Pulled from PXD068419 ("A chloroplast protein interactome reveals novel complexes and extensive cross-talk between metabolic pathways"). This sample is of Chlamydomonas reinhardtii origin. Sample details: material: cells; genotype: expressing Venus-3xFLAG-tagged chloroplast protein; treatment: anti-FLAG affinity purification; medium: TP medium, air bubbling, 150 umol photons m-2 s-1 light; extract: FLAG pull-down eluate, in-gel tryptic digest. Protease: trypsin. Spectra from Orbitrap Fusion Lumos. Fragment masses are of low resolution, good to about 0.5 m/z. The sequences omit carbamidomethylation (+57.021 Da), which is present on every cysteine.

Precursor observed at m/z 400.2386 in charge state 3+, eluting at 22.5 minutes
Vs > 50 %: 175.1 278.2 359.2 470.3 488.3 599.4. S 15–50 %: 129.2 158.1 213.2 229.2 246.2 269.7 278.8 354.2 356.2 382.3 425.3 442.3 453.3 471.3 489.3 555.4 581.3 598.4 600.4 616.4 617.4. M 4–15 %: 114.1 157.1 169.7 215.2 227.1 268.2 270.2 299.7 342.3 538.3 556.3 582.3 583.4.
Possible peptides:
1) RKANIQELAR	confident
Formula: C50H91N19O15; Theoretical neutral mass: 1197.6942 Da; Mass error: -0.2 ppm; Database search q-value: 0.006; Measured neutral mass: 1197.694 Da
Explained peaks:
470.3: b4
488.3: y4
175.1: y1
359.2: y3
616.4: y5
453.3: b4-NH3
471.3: b4 M+1
246.2: y2
356.2: b3 or b6^2
442.3: a4
229.2: y2-NH3
489.3: y4 M+1
158.1: y1-NH3
617.4: y5 M+1
598.4: y5-H2O
129.2: a1
157.1: y1-H2O
342.3: y3-NH3 or b9^3
268.2: b2-NH3